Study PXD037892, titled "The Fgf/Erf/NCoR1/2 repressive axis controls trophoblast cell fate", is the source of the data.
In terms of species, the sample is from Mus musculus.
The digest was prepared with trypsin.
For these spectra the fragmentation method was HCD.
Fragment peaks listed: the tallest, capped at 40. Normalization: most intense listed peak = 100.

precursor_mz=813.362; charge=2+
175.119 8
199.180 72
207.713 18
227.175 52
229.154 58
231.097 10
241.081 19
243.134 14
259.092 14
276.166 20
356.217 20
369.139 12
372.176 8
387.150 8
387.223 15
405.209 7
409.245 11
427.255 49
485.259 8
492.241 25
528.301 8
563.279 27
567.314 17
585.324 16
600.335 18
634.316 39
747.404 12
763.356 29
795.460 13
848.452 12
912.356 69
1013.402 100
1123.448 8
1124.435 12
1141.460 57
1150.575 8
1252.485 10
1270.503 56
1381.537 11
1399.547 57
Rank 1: LLEEQTC[+45.9877]EAASETR - near certain, 99%
Chemical formula: C64H108N18O27S2
Share of listed intensity explained: 72%
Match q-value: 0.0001
Protein match: A-kinase anchor protein 8 (Akap8, Q9DBR0)
Position in protein: 620-633
Species: Mus musculus
Residues whose order the peaks leave open: none
Marked peaks: [(175.119, "y1"), (276.166, "y2"), (405.209, "y3"), (492.241, "y4"), (563.279, "y5"), (634.316, "y6"), (763.356, "y7"), (912.356, "y8"), (1013.402, "y9"), (1141.460, "y10"), (1270.503, "y11"), (1399.547, "y12"), (227.175, "b2"), (356.217, "b3"), (485.259, "b4"), (1123.448, "y10-H2O"), (1124.435, "y10-NH3"), (1252.485, "y11-H2O"), (1381.537, "y12-H2O"), (199.180, "a2"), (231.097, "ET internal"), (243.134, "LE internal"), (369.139, "EEQ-H2O internal"), (372.176, "LEE internal"), (387.150, "EEQ internal")]
Probably co-isolated: EEDTSNTTFGPADLK, 2+, precursor 812.87. Ions: b2 259.092, y6 600.335, y7 747.404, y8 848.452, y11 1150.575